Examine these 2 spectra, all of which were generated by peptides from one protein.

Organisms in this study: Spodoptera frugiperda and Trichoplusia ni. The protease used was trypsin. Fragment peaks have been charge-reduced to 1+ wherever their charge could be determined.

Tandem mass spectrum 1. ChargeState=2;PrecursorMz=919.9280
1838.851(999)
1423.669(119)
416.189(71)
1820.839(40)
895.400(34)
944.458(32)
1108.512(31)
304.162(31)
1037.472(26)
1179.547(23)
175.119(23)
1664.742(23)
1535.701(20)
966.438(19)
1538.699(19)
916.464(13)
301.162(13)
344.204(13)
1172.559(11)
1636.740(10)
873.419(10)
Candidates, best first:
1) GSRDPFAAAAPMYAEER 0.99
What each peak is:
1838.851(999) "parent"
1423.669(119) "y13"
416.189(71) "b4"
1820.839(40) "unknown"
895.400(34) "y7"
944.458(32) "b10"
1108.512(31) "y10"
304.162(31) "y2"
1037.472(26) "y9"
1179.547(23) "y11"
175.119(23) "y1"
1664.742(23) "b16"
1535.701(20) "b15"
966.438(19) "y8"
1538.699(19) "y14"
916.464(13) "a10"
301.162(13) "b3"
344.204(13) "unknown"
1172.559(11) "b12"
1636.740(10) "a16"
873.419(10) "b9"

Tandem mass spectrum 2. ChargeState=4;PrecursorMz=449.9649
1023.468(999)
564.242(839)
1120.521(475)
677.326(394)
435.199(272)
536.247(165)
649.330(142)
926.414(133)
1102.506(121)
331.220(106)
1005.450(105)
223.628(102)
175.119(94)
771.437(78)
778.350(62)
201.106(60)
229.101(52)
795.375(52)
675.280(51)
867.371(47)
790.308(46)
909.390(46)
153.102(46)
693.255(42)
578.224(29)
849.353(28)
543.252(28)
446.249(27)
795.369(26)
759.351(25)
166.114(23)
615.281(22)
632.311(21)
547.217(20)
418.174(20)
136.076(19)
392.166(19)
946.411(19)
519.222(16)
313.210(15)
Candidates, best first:
1) RYDELPPMYADDRR 0.99
What each peak is:
1023.468(999) "y8"
564.242(839) "b4"
1120.521(475) "y9"
677.326(394) "b5"
435.199(272) "b3"
536.247(165) "a4"
649.330(142) "a5"
926.414(133) "y7"
1102.506(121) "y9-H2O"
331.220(106) "y2"
1005.450(105) "y8-H2O"
223.628(102) "y3^2"
175.119(94) "y1"
771.437(78) "unknown"
778.350(62) "y6-NH3"
201.106(60) "internal-PM-CO"
229.101(52) "internal-PM"
795.375(52) "y6"
675.280(51) "internal-PPMYAD"
867.371(47) "unknown"
790.308(46) "unknown"
909.390(46) "y7-NH3"
153.102(46) "unknown"
693.255(42) "internal-PMYADD"
578.224(29) "internal-PMYAD"
849.353(28) "unknown"
543.252(28) "unknown"
446.249(27) "y3"
795.369(26) "unknown"
759.351(25) "unknown"
166.114(23) "y2^2"
615.281(22) "y5-NH3"
632.311(21) "y5"
547.217(20) "b4-NH3"
418.174(20) "b3-NH3"
136.076(19) "immonium Y"
392.166(19) "internal-PMY"
946.411(19) "unknown"
519.222(16) "unknown"
313.210(15) "y2-H2O"

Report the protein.
RNA-binding protein 4.1-like isoform X1 (LOC113504925, A0A7E5WR67, Trichoplusia ni).

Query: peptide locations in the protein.
GSRDPFAAAAPMYAEER (177-193), RYDELPPMYADDRR (194-207).

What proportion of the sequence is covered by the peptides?
31 of 294 residues; coverage 11%.